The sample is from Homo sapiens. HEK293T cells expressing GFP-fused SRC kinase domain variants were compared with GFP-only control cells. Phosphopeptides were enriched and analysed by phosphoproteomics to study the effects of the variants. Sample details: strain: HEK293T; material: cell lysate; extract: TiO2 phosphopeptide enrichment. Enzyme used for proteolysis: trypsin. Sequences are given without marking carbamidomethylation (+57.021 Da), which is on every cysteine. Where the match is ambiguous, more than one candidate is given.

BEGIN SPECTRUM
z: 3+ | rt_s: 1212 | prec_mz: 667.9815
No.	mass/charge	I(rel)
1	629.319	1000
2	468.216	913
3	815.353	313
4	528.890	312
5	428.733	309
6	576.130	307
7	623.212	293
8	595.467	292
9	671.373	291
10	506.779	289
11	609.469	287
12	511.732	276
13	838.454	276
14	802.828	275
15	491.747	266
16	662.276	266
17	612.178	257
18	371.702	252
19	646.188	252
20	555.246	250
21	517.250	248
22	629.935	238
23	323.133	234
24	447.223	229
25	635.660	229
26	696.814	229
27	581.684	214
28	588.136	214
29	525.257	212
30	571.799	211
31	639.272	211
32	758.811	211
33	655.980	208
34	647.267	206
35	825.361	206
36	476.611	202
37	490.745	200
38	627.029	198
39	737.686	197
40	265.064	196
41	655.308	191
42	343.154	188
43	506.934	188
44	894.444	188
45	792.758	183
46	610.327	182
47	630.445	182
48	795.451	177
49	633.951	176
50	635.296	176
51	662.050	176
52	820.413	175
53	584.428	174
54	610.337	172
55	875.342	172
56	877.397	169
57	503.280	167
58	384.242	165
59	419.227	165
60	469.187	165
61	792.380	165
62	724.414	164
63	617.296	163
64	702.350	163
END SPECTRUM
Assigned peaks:
- 503.280: y5
- 671.373: y7 +PA
- 468.216: y9(2+) +PS(ph)
- 511.732: y10(2+) +S
- 555.246: y11(2+) +S
- 696.814: y14(2+) +GPE
- 384.242: b3 +VRQ
- 610.327: b5 +PE
- 447.223: b8(2+) +GPE
- 490.745: b9(2+) +S
- 419.227: y9-98(2+)
- 525.257: b10-18(2+)
- 617.296: b12-98(2+)
Peptide matches: {"VRQPEGPESSPS(ph)PAGAVEK": "likely, 80%", "VRQPEGPESS(ph)PSPAGAVEK": "long shot, 5%"}
These differ only in where the modification sits.
Protein match: Killer cell lectin-like receptor subfamily G member 2 (KLRG2, A4D1S0)
Protein's organism: Homo sapiens